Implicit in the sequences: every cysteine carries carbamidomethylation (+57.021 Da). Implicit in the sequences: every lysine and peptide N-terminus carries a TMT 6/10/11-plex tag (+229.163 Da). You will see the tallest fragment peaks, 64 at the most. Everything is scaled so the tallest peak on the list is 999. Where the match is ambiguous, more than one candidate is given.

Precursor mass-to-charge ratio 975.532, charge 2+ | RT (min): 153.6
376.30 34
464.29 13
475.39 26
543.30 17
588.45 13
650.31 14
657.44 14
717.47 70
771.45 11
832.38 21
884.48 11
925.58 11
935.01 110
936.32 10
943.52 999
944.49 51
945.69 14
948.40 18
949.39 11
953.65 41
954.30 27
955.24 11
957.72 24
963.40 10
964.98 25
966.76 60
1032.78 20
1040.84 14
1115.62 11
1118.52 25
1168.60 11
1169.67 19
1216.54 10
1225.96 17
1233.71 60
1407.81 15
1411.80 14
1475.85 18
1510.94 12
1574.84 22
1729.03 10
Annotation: 376.30: y1, 475.39: y2, 588.45: y3, 717.47: y4, 832.38: y5, 1032.78: y7, 1118.52: b8, 1233.71: b9, 1574.84: b12, 966.76: parent-18(2+)
Potential peptides:
  ALENNM(+15.99)SLDEIVK (near certain)
Modifications: oxidation on M6; Calculated mass: 1949.0545 Da; Matched intensity: 18%; Backbone bonds with an ion: 6 of 12; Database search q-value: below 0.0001; Source protein: Carbamoyl-phosphate synthase [ammonia], mitochondrial (Cps1, P07756); Protein positions: 857-869

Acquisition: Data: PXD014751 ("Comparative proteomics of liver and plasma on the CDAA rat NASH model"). Sample species: Rattus norvegicus. Conditions of this sample: strain: Han Wistar (RjHan:WI); time: 12 weeks on diet; diet: CDAA and CSAA animals mixed in one TMT plex. The protease here was trypsin. Instrument: Orbitrap Fusion Lumos, CID. Low-resolution MS/MS; allow 0.5 m/z on fragment masses.